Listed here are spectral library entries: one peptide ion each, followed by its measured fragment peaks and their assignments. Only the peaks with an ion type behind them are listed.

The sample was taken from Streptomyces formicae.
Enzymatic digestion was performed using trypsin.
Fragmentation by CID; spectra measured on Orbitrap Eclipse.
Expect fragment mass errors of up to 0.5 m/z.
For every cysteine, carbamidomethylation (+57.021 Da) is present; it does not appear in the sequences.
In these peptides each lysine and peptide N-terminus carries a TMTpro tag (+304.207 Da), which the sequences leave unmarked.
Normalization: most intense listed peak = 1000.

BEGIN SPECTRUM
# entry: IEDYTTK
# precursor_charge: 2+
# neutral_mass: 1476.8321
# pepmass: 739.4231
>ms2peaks
390.25, 123 (a1); 418.28, 311 (b1); 451.28, 201 (y1); 547.35, 181 (b2); 552.37, 208 (y2); 653.42, 274 (y3); 662.38, 1000 (b3); 663.38, 90 (b3 iso1); 730.53, 447 (p-H2O 2+); 816.52, 918 (y4);
817.47, 119 (y4 iso1); 825.46, 198 (b4); 926.51, 158 (b5); 931.49, 219 (y5); 1009.49, 48 (b6-H2O); 1027.51, 205 (b6); 1028.46, 51 (b6 iso1); 1060.53, 681 (y6); 1061.55, 61 (y6 iso1)
END SPECTRUM
Assignment confidence: 0.99